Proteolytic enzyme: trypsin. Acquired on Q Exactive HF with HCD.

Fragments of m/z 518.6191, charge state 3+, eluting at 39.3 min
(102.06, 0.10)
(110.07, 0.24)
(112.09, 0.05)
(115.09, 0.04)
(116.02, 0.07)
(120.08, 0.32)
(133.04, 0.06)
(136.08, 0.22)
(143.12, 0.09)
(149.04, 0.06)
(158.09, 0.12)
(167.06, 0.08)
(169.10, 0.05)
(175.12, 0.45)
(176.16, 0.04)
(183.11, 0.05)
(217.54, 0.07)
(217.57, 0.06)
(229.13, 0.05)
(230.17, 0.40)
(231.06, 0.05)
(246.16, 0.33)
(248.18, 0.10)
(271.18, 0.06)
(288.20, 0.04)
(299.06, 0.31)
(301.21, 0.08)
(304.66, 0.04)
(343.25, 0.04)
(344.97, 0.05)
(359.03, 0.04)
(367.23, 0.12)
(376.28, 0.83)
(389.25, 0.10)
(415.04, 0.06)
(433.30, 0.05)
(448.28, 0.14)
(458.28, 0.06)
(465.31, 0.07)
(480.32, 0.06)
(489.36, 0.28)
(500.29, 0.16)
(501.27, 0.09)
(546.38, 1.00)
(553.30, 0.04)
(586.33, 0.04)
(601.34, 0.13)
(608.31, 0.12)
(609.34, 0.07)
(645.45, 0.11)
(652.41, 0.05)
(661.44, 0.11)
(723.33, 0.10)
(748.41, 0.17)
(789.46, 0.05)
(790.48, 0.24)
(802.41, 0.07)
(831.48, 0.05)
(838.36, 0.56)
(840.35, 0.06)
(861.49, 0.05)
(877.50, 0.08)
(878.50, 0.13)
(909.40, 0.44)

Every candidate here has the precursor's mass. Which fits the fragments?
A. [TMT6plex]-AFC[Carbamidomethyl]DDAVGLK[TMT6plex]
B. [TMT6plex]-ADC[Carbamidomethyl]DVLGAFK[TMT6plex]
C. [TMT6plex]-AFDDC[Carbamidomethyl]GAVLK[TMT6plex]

[TMT6plex]-AFC[Carbamidomethyl]DDAVGLK[TMT6plex], option A.

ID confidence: 0.99
Identified fragments: imm F (120.08), imm C(cam) (133.04), whole tag (230.17), internal-DD (231.06), b1 (301.21), y1 (376.28), b2 (448.28), y2 (489.36), y3 (546.38), b3 (608.31), y4 (645.45), b4 (723.33), b5 (838.36), b6 (909.40)